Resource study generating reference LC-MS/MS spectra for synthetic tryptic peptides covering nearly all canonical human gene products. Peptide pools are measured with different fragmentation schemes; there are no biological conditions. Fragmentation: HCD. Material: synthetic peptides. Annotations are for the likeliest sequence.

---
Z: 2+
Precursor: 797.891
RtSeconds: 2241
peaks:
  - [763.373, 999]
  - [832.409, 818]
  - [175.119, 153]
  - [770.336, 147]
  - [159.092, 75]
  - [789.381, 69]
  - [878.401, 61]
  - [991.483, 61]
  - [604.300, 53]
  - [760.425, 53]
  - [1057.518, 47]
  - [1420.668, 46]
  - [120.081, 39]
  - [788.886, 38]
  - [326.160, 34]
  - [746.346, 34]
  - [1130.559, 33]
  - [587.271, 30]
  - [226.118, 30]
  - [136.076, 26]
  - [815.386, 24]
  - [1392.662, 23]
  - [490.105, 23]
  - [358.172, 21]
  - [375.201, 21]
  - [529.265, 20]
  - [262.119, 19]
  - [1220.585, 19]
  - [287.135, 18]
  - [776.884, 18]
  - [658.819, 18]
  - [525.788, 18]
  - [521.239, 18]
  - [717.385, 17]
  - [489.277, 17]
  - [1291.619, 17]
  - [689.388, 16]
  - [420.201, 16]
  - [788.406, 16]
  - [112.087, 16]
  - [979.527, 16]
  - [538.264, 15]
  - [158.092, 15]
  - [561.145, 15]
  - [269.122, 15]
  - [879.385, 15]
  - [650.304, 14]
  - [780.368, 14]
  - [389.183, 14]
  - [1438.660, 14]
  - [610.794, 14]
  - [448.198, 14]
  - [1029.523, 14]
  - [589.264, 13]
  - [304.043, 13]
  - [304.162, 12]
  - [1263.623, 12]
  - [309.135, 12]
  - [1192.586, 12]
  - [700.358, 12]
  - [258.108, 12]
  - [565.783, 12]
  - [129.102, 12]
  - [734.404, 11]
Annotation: 112.09 is imm R-NH3, 120.08 is imm F, 136.08 is imm Y, 158.09 is y(1)-NH3, 159.09 is imm W, 175.12 is y(1), 226.12 is int. PQ, 262.12 is b(3), 287.14 is y(2)-NH3, 304.16 is y(2), 358.17 is y(3)-NH3, 375.20 is y(3), 389.18 is int. PQY, 420.20 is a(4), 448.20 is b(4), 521.24 is y(4)-NH3, 529.27 is b(9)++, 538.26 is y(4), 565.78 is y(9)-NH3++, 587.27 is b(5)-NH3, 589.26 is int. PQYAE, 604.30 is b(5), 610.79 is b(10)++, 658.82 is y(10)-NH3++, 689.39 is a(6), 700.36 is b(6)-NH3, 717.39 is b(6), 746.35 is y(6)-NH3, 763.37 is y(6), 788.89 is parent-H2O++, 789.38 is parent-NH3++, 815.39 is b(7)-NH3, 832.41 is b(7), 878.40 is y(7), 991.48 is y(8), 1029.52 is a(9), 1057.52 is b(9), 1130.56 is y(9)-NH3, 1192.59 is a(10), 1220.59 is b(10), 1263.62 is a(11), 1291.62 is b(11), 1392.66 is a(12), 1420.67 is b(12)
Plausible peptides:
  GGFWRIDPQYAER, 0.99
PTMs: none
Precursor neutral mass: 1593.767 Da